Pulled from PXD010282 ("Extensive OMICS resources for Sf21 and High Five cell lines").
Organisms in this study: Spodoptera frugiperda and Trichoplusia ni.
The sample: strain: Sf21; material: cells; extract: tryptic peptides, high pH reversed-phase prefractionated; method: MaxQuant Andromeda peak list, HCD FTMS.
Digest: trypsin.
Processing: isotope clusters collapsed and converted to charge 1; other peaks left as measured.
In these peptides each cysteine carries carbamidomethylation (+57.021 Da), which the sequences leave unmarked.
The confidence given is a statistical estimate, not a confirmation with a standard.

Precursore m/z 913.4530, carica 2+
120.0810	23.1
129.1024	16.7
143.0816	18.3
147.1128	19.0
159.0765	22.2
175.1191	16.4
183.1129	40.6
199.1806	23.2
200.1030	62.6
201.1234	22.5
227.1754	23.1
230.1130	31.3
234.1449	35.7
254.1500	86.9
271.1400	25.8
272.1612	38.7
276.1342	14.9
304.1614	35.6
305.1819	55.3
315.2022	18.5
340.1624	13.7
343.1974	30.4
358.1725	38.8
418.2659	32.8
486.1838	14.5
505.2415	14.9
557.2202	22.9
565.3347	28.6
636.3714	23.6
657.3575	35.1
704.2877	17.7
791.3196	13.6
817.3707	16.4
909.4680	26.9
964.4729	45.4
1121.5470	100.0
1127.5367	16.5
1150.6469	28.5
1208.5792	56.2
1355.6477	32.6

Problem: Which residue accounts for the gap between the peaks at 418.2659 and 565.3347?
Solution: The separation is 147.0688, consistent with phenylalanine (F) at residue mass 147.0684.

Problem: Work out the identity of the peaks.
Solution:
147.1128,y_1+
234.1449,y_2+
305.1819,y_3+
418.2659,y_4+
565.3347,y_5+
636.3714,y_6+
909.4680,y_9+
1121.5470,y_11+
1208.5792,y_12+
1355.6477,y_13+
201.1234,b_2+
272.1612,b_3+
343.1974,b_4+
129.1024,y_1-H2O+
183.1129,b_2-H2O+
254.1500,b_3-H2O+
315.2022,a_4+
143.0816,int AA
159.0765,int SA
200.1030,int AQ
230.1130,int SAA
271.1400,int AAQ
276.1342,int QF
358.1725,int SAAQ
486.1838,int PDGSE
557.2202,int PDGSEA
120.0810,F immonium

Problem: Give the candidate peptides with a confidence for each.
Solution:
  ISAAQFSPDGSEAFIASK | 99%

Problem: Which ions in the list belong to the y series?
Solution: y1, y2, y3, y4, y5, y6, y9, y11, y12 and y13.

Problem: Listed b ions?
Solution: b2, b3 and b4.

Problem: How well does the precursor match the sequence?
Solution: Theory gives m/z 913.4520; the error is then +1.1 ppm.

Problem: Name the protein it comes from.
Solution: U3 small nucleolar RNA-associated protein 18 homolog (LOC118268194, A0A9R0D333, Spodoptera frugiperda), residues 185 to 202; the same sequence is also encoded elsewhere (other genes: 1).